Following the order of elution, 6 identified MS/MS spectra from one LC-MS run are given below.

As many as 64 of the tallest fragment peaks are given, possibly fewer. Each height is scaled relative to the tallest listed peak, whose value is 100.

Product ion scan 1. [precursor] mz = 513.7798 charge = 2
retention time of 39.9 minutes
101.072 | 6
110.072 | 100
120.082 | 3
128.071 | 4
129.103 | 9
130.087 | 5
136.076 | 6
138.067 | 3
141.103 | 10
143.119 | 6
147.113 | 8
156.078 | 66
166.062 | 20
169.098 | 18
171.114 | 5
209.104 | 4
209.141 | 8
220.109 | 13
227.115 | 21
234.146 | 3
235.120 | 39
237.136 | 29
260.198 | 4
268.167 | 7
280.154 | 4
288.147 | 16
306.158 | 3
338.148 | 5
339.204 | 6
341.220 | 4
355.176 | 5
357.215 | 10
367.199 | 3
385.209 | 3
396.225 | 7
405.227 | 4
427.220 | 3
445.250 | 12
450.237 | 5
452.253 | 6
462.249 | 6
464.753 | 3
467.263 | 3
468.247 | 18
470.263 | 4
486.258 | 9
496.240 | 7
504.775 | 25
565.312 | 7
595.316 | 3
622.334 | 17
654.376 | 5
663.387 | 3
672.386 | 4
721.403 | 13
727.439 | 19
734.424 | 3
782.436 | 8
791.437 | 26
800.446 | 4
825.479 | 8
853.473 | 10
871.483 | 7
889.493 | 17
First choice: HPAVGPIQAH (prob. 99%)
Error: +4.3 ppm
Measured neutral mass: 1025.545 Da
Labelled peaks: 101.072 Imm-Q | 110.072 Imm-H | 138.067 y(1)-H2O | 141.103 internal PA-CO | 143.119 internal AV-CO | 156.078 y(1) | 169.098 internal PA | 171.114 internal AV | 209.104 y(2)-H2O | 227.115 y(2) | 235.120 b(2) | 268.167 internal PAV | 280.154 b(6)^2+ | 288.147 b(3)-H2O | 306.158 b(3) | 338.148 y(3)-NH3 | 339.204 internal PIQ | 355.176 y(3) | 396.225 internal GPIQ | 405.227 b(4) | 445.250 y(9)^2+ | 462.249 b(5) | 504.775 prec-H2O^2+ | 565.312 y(5) | 622.334 y(6) | 654.376 b(7)-H2O | 672.386 b(7) | 721.403 y(7) | 782.436 b(8)-H2O | 800.446 b(8) | 853.473 b(9)-H2O | 871.483 b(9) | 889.493 y(9)

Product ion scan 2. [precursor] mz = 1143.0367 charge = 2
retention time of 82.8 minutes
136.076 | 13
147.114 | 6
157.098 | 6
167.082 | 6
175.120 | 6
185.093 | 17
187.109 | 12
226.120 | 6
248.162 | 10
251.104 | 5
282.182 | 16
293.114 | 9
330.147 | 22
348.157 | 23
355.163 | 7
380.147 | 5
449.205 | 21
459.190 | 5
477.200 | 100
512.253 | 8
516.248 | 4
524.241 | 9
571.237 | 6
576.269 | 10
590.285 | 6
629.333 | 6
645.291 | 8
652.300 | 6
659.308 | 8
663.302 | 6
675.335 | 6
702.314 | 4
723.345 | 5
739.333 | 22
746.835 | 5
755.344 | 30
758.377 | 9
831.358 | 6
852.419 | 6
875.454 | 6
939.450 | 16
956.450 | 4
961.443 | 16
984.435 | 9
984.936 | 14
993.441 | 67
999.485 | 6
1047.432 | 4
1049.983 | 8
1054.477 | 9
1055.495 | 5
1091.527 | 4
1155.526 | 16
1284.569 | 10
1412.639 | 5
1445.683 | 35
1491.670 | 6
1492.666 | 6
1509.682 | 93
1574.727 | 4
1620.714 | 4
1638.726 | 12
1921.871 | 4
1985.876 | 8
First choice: VSIPSYEPQETDSLSQM(+15.99)ETK (prob. 99%)
Error: +7.5 ppm
Measured neutral mass: 2284.059 Da
Labelled peaks: 136.076 Imm-Y | 147.114 y(1) | 157.098 internal PS-CO | 167.082 internal PS-H2O | 185.093 internal PS | 187.109 b(2) | 226.120 internal PQ | 248.162 y(2) | 251.104 internal SY | 282.182 b(3)-H2O | 293.114 internal YE | 330.147 internal PSY-H2O | 348.157 internal PSY | 355.163 internal EPQ | 380.147 internal SYE | 477.200 internal PSYE | 524.241 y(4) | 571.237 internal PQETD | 629.333 b(6)-H2O | 652.300 y(5) | 675.335 y(6)-CH4SO | 702.314 internal PSYEPQ | 723.345 y(13)-CH4SO^2+ | 739.333 y(6) | 746.835 y(13)-NH3^2+ | 755.344 y(13)^2+ | 758.377 b(7)-H2O | 852.419 y(7) | 875.454 y(8)-CH4SO | 939.450 y(8) | 961.443 y(17)-CH4SO^2+ | 984.435 y(17)-H2O^2+ | 984.936 y(17)-NH3^2+ | 993.441 y(17)^2+ | 1049.983 y(18)^2+ | 1054.477 y(9) | 1091.527 y(10)-CH4SO | 1155.526 y(10) | 1284.569 y(11) | 1412.639 y(12) | 1445.683 y(13)-CH4SO | 1491.670 y(13)-H2O | 1492.666 y(13)-NH3 | 1509.682 y(13) | 1574.727 y(14)-CH4SO | 1620.714 y(14)-H2O | 1638.726 y(14) | 1921.871 y(17)-CH4SO | 1985.876 y(17)

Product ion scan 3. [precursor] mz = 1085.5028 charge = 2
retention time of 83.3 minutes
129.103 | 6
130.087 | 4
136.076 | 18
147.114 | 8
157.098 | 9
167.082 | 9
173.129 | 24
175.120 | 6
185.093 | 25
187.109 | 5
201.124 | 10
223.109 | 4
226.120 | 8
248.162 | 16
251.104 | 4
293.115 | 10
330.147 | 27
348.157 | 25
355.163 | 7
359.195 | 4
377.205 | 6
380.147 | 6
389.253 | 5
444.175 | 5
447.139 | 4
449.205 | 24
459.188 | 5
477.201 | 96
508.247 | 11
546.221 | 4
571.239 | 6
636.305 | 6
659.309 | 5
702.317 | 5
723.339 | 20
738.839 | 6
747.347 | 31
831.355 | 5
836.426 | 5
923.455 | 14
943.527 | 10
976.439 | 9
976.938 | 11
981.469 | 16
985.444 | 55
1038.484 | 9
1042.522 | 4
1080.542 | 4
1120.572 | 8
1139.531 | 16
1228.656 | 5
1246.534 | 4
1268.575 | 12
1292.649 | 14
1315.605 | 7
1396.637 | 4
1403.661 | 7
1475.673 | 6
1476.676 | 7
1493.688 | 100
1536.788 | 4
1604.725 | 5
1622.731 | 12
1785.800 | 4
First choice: SIPSYEPQETDSLSQMETK (prob. 99%)
Error: +5.9 ppm
Measured neutral mass: 2168.991 Da
Labelled peaks: 129.103 y(1)-H2O | 130.087 y(1)-NH3 | 136.076 Imm-Y | 147.114 y(1) | 157.098 internal PS-CO | 167.082 internal PS-H2O | 173.129 a(2) | 185.093 internal PS | 201.124 b(2) | 223.109 internal SY-CO | 226.120 internal PQ | 248.162 y(2) | 251.104 internal SY | 293.115 internal YE | 330.147 internal PSY-H2O | 348.157 internal PSY | 355.163 internal EPQ | 359.195 y(3)-H2O | 377.205 y(3) | 380.147 internal SYE | 477.201 internal PSYE | 508.247 y(4) | 571.239 internal PQETD | 636.305 y(5) | 659.309 b(6)-H2O | 702.317 internal PSYEPQ | 723.339 y(6) | 738.839 y(13)-NH3^2+ | 747.347 y(13)^2+ | 836.426 y(7) | 923.455 y(8) | 976.439 y(17)-H2O^2+ | 976.938 y(17)-NH3^2+ | 985.444 y(17)^2+ | 1038.484 y(9) | 1139.531 y(10) | 1268.575 y(11) | 1396.637 y(12) | 1475.673 y(13)-H2O | 1476.676 y(13)-H2O isotope | 1493.688 y(13) | 1604.725 y(14)-H2O | 1622.731 y(14) | 1785.800 y(15)

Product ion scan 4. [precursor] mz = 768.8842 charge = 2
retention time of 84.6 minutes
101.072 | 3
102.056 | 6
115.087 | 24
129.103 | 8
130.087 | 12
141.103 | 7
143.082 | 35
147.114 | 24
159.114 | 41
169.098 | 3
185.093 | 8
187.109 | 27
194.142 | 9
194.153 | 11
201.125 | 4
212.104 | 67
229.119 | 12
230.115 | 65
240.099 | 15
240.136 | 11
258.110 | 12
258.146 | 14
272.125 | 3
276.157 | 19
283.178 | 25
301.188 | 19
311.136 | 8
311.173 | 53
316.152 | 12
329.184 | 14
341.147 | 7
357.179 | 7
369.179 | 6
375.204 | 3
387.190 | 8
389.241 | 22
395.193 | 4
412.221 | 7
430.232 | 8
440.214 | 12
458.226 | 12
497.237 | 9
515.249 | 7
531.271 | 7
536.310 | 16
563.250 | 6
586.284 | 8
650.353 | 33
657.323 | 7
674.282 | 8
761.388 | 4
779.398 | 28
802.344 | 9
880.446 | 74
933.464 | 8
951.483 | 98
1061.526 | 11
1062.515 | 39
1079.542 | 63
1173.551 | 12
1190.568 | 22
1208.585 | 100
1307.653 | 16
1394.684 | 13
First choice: AASVEQATENFLEK (prob. 99%)
Error: +4.6 ppm
Measured neutral mass: 1535.754 Da
Labelled peaks: 101.072 Imm-Q | 102.056 Imm-E | 115.087 a(2) | 129.103 y(1)-H2O | 130.087 y(1)-NH3 | 143.082 b(2) | 147.114 y(1) | 159.114 internal SV-CO | 169.098 internal SV-H2O | 187.109 internal SV | 201.125 internal VE-CO | 212.104 b(3)-H2O | 229.119 internal VE | 230.115 b(3) | 240.099 internal EQ-H2O | 258.110 internal EQ | 258.146 y(2)-H2O | 276.157 y(2) | 301.188 a(4) | 311.173 b(4)-H2O | 316.152 internal SVE | 329.184 b(4) | 357.179 internal VEQ | 375.204 internal NFL | 387.190 internal ASVE | 389.241 y(3) | 430.232 a(5) | 440.214 b(5)-H2O | 458.226 b(5) | 531.271 y(9)-H2O^2+ | 536.310 y(4) | 586.284 b(6) | 650.353 y(5) | 657.323 b(7) | 761.388 y(6)-H2O | 779.398 y(6) | 880.446 y(7) | 933.464 y(8)-H2O | 951.483 y(8) | 1061.526 y(9)-H2O | 1062.515 y(9)-NH3 | 1079.542 y(9) | 1190.568 y(10)-H2O | 1208.585 y(10) | 1307.653 y(11) | 1394.684 y(12)

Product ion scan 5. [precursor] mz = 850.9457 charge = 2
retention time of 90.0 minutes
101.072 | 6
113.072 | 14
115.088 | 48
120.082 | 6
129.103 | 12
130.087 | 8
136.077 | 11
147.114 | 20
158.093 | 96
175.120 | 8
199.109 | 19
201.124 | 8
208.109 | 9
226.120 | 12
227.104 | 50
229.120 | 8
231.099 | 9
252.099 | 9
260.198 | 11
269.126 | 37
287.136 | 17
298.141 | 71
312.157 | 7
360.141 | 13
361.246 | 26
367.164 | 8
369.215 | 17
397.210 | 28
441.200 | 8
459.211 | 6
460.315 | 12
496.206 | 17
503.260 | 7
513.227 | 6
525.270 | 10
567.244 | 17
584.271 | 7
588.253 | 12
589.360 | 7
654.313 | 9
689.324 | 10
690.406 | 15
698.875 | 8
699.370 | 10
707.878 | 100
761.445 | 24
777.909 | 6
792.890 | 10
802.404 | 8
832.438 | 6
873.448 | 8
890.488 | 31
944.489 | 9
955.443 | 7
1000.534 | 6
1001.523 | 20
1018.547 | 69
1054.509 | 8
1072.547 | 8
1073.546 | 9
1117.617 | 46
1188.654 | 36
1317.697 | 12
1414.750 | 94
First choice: (+43.01)-SRPEAVQEATEVTLK (prob. 99%)
Error: +1.6 ppm
Measured neutral mass: 1699.877 Da
Labelled peaks: 101.072 Imm-Q | 129.103 y(1)-H2O | 130.087 y(1)-NH3 | 147.114 y(1) | 199.109 internal PE-CO | 201.124 internal VT | 227.104 internal PE | 229.120 internal EV | 231.099 internal TE | 260.198 y(2) | 298.141 internal PEA | 361.246 y(3) | 397.210 internal PEAV | 460.315 y(4) | 525.270 internal PEAVQ | 589.360 y(5) | 654.313 internal PEAVQE | 690.406 y(6) | 698.875 y(13)-H2O^2+ | 699.370 y(13)-NH3^2+ | 707.878 y(13)^2+ | 761.445 y(7) | 890.488 y(8) | 1000.534 y(9)-H2O | 1001.523 y(9)-NH3 | 1018.547 y(9) | 1117.617 y(10) | 1188.654 y(11) | 1317.697 y(12) | 1414.750 y(13)

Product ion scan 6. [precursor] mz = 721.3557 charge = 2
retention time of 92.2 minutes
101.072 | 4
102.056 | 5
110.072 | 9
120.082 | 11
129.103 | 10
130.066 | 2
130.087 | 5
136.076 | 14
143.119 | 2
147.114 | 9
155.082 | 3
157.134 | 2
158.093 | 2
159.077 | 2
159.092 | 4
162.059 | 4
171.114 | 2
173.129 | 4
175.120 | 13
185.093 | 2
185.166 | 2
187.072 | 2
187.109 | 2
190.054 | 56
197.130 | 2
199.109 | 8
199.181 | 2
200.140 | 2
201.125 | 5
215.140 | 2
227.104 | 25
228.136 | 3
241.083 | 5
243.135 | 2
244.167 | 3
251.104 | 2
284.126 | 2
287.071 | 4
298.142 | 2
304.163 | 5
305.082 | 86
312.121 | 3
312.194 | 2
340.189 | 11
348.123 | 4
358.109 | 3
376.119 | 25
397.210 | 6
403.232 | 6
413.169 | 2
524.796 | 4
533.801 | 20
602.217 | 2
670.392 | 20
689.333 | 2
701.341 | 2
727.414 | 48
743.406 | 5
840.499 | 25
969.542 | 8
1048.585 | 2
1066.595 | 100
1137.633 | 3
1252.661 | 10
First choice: (+42.01)-M(+15.99)DAPELGPGLVER (prob. 99%)
Error: +3.4 ppm
Measured neutral mass: 1440.697 Da
Labelled peaks: 102.056 Imm-E | 143.119 internal LG-CO | 155.082 internal GP | 158.093 y(1)-NH3 | 159.077 internal DA-CO | 162.059 a(1) | 171.114 internal LG | 175.120 y(1) | 187.072 internal DA | 190.054 b(1) | 199.109 internal PE-CO | 215.140 internal EL-CO | 227.104 internal PE | 241.083 b(2)-CH4SO | 243.135 internal EL | 284.126 internal DAP | 287.071 b(2)-H2O | 298.142 internal APE | 304.163 y(2) | 305.082 b(2) | 312.121 b(3)-CH4SO | 340.189 internal PEL | 348.123 a(3) | 358.109 b(3)-H2O | 376.119 b(3) | 397.210 internal PELG | 403.232 y(3) | 413.169 internal DAPE | 524.796 y(10)-H2O^2+ | 533.801 y(10)^2+ | 602.217 b(5) | 670.392 y(6) | 727.414 y(7) | 840.499 y(8) | 969.542 y(9) | 1048.585 y(10)-H2O | 1066.595 y(10) | 1137.633 y(11) | 1252.661 y(12)

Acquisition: This sample is of Homo sapiens origin. Conditions of this sample: material: saliva; clinical group: healthy; fraction: 2. Acquired with HCD fragmentation.